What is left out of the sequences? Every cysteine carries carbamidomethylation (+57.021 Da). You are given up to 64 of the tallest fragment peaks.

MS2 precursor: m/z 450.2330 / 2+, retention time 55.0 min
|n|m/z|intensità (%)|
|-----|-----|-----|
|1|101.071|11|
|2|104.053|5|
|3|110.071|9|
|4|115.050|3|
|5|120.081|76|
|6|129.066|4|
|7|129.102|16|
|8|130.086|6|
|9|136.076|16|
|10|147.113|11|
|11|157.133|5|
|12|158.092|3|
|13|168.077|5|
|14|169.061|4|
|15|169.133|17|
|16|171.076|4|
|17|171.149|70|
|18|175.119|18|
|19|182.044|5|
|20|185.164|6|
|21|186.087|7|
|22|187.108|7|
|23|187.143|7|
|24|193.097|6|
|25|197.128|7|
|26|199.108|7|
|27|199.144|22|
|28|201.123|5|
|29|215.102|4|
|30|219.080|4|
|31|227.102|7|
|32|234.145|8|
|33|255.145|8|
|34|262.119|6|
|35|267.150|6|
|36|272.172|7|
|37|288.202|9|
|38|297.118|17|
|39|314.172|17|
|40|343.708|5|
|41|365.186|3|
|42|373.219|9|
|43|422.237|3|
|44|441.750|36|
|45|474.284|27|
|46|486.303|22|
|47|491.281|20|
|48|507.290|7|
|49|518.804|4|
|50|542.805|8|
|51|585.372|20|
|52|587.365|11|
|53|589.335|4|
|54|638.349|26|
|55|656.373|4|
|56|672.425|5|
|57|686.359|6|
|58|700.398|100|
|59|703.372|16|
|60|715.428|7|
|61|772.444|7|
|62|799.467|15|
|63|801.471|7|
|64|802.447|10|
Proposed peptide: GGFFGTVSK
Probability: 0.99
Theoretical neutral mass: 898.4549 Da
Precursor error: -3.8 ppm
Bond coverage: 5 of 8
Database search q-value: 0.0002
Ion assignments: 115.05: b2 | 120.08: immonium F | 129.10: y1-H2O | 130.09: y1-NH3 | 147.11: y1 | 234.15: y2 | 262.12: b3 | 491.28: y5 | 638.35: y6
Likely interfering peptide: VVDVLTPR (2+, m/z 449.77): 175.12: y1 | 199.14: b2 | 272.17: y2 | 314.17: b3 | 373.22: y3 | 486.30: y4 | 585.37: y5 | 700.40: y6 | 799.47: y7

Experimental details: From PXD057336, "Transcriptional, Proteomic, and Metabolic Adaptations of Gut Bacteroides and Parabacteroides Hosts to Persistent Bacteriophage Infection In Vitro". Cleavage enzyme: trypsin. These are HCD spectra acquired on Orbitrap Exploris 480.